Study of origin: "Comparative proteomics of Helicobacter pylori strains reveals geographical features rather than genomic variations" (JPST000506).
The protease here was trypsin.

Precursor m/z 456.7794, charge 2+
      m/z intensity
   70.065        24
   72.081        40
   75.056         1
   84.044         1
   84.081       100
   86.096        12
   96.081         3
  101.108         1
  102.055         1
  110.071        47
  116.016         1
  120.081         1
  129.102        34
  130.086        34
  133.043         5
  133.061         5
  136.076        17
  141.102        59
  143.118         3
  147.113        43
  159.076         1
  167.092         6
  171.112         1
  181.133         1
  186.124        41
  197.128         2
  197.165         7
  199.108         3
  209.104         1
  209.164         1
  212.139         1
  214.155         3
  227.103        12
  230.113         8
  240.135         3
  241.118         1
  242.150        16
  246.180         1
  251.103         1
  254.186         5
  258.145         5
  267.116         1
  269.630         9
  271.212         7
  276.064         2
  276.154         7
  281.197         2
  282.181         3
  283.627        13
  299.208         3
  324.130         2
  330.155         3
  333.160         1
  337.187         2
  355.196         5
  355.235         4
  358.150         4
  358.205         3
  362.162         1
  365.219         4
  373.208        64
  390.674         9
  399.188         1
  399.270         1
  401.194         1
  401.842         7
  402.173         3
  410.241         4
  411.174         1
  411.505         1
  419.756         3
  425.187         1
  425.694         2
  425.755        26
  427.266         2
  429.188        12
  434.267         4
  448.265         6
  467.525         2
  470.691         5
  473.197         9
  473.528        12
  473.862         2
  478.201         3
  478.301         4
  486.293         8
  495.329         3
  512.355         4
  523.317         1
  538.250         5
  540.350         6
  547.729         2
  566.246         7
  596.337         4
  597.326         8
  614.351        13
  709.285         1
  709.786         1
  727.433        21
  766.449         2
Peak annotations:
imm P 70.065
imm E-H2O 84.044
imm K-NH3 84.081
imm L/I 86.096
imm K 101.108
imm E 102.055
y1-H2O 129.102
y1-NH3 130.086
y1 147.113
b1 186.124
y2-H2O 258.145
a2 271.212
y2 276.154
b2-H2O 281.197
b2-NH3 282.181
b2 299.208
y3-H2O 355.196
internal IQI 355.235
y3 373.208
a3 399.270
b3-NH3 410.241
b3 427.266
p-NH3++ 448.265
y4 486.293
a4 512.355
b4 540.350
y5-H2O 596.337
y5-NH3 597.326
y5 614.351
y6 727.433
b6 766.449
Best candidate: [Carbamidomethyl]-KIQIPEK (about even); else K[Carbamidomethyl]IQIPEK (about even)
Positional isomers that this scan does not fully resolve.
From protein: Putative peptidyl-prolyl cis-trans isomerase jhp_0161 (jhp_0161, Q9ZMQ7)